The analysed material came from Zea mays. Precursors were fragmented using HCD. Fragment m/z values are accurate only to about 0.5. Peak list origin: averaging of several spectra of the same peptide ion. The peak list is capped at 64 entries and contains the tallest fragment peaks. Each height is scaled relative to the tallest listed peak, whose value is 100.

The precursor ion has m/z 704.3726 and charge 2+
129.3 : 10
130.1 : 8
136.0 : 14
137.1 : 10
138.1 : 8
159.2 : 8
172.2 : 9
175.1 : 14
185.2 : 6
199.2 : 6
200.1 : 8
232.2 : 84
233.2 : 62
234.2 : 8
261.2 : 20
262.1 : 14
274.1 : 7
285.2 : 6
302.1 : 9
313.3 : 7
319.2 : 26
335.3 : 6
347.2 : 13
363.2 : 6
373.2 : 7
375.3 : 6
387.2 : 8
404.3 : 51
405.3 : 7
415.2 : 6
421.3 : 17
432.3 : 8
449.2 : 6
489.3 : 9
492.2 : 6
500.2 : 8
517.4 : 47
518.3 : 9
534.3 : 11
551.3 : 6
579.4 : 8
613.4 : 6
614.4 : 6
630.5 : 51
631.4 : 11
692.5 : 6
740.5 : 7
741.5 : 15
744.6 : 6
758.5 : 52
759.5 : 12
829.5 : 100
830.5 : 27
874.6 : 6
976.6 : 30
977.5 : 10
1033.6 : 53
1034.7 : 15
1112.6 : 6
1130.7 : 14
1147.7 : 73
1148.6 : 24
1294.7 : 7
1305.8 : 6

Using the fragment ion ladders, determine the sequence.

The precursor sits at m/z 704.3726 with charge 2+, so the neutral mass is 1406.731 Da.

Here is the y series, read from the C-terminus and starting from water plus a proton (19.018):
y1 175.1: +156.1 = R
y2 232.2: +57.1 = G
y3 347.2: +115.0 = D
y4 404.3: +57.1 = G
y5 517.4: +113.1 = L/I
y6 630.5: +113.1 = L/I
y7 758.5: +128.0 = K/Q
y8 829.5: +71.0 = A
y9 976.6: +147.1 = F
y10 1033.6: +57.0 = G
y11 1147.7: +114.1 = N
y12 1294.7: +147.0 = F
Taking the last y ion from MH+ leaves 113.0 = L/I

b-ion series, N-terminus onward, starting at 1.007 (a proton):
b2 261.2: +260.2 = a mass that would fit E + M, or F + L/I, or L/I + M(+15.99), or P + Y
b3 375.3: +114.1 = N
b4 432.3: +57.0 = G
b5 579.4: +147.1 = F

The peptide in the match is LFNGFAQLIGDGR, at 1406.731 Da by calculation. The steps do not tell L from I or K from Q, so the letters chosen there are not shown by the ladders.

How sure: near certain
Ion assignments: [(175.1, "y_1"), (232.2, "y_2"), (261.2, "b_2"), (347.2, "y_3"), (375.3, "b_3"), (387.2, "y_4-NH3"), (404.3, "y_4"), (405.3, "y_4 M+1"), (415.2, "b_4-NH3"), (432.3, "b_4"), (517.4, "y_5"), (518.3, "y_5 M+1"), (551.3, "a_5"), (579.4, "b_5"), (613.4, "y_6-NH3"), (630.5, "y_6"), (631.4, "y_6 M+1"), (740.5, "y_7-H2O"), (741.5, "y_7-NH3"), (758.5, "y_7"), (759.5, "y_7 M+1"), (829.5, "y_8"), (830.5, "y_8 M+1"), (874.6, "b_8-NH3"), (976.6, "y_9"), (977.5, "y_9 M+1"), (1033.6, "y_10"), (1034.7, "y_10 M+1"), (1130.7, "y_11-NH3"), (1147.7, "y_11"), (1148.6, "y_11 M+1"), (1294.7, "y_12")]